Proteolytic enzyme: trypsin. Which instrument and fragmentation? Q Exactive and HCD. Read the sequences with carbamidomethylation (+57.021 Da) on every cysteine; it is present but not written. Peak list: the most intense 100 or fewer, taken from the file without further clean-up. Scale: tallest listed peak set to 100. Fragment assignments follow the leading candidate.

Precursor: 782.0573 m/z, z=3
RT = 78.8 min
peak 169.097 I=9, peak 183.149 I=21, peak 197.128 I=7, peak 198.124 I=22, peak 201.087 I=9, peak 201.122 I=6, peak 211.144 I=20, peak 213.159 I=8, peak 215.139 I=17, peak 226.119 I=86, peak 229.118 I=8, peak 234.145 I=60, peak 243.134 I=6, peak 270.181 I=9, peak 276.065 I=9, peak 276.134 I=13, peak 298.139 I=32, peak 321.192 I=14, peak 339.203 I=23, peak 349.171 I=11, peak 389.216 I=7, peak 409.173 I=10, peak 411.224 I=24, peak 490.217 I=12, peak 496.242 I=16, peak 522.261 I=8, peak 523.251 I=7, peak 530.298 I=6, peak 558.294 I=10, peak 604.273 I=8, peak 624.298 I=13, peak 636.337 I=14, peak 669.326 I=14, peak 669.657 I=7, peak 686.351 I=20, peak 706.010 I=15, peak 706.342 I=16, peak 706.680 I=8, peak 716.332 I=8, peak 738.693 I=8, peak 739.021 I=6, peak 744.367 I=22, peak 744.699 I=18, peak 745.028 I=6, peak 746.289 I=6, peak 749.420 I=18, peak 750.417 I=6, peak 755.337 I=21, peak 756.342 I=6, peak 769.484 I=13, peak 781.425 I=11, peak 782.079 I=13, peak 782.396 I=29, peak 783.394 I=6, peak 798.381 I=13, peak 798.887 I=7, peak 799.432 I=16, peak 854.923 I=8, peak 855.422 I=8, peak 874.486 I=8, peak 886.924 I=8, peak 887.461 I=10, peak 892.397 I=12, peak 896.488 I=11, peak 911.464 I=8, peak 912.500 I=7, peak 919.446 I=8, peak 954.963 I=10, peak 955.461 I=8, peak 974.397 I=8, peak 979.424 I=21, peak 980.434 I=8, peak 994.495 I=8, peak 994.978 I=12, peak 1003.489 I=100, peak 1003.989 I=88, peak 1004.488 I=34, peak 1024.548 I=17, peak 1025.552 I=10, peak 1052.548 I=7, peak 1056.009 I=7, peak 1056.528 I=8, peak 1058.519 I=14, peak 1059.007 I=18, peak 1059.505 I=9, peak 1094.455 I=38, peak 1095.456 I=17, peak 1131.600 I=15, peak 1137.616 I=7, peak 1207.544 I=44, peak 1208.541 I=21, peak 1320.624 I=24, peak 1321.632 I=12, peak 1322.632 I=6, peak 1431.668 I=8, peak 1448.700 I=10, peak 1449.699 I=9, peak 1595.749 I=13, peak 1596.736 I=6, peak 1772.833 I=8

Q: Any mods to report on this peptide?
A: No modification to report.

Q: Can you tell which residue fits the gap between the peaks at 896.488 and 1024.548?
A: The spacing comes out at 128.060. That corresponds to glutamine (Q), residue mass 128.059.

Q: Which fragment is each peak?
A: 169.097: int(PA); 183.149: a2; 198.124: int(PQ-CO); 201.087: int(AE); 201.122: int(ID-CO); 211.144: b2; 215.139: int(EL-CO); 226.119: int(PQ); 229.118: int(ID); 234.145: y2; 243.134: int(EL); 276.134: int(FQ); 298.139: int(PAE); 321.192: b3-H2O; 339.203: b3; 349.171: y3; 389.216: int(LFQ); 411.224: int(PAEL); 490.217: y8++; 496.242: y4; 523.251: int(PQPAE); 558.294: int(PAELF); 604.273: y10++; 624.298: y5; 636.337: b6; 669.326: y17+++; 669.657: y17+++ M+1; 686.351: int(PAELFQ); 716.332: y12-NH3++; 744.367: y19+++; 744.699: y19+++ M+1; 745.028: y19+++ M+2; 749.420: b7; 750.417: b7 M+1; 755.337: y6; 756.342: y6 M+1; 798.381: y13++; 798.887: y13++ M+1; 854.923: y14++; 855.422: y14++ M+1; 892.397: y7; 896.488: b8; 919.446: y15++; 954.963: y16++; 955.461: y16++ M+1; 979.424: y8; 980.434: y8 M+1; 994.495: y17-H2O++; 994.978: y17-NH3++; 1003.489: y17++; 1003.989: y17++ M+1; 1004.488: y17++ M+2; 1024.548: b9; 1025.552: b9 M+1; 1056.009: b18++; 1058.519: y18-H2O++; 1059.007: y18-NH3++; 1059.505: y18-NH3++ M+1; 1094.455: y9; 1095.456: y9 M+1; 1137.616: b10; 1207.544: y10; 1208.541: y10 M+1; 1320.624: y11; 1321.632: y11 M+1; 1322.632: y11 M+2; 1431.668: y12-NH3; 1448.700: y12; 1449.699: y12 M+1; 1595.749: y13

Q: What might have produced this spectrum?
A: IPQPAELFQIIDSHMQFDSK
Confidence: firm
Other contenders: none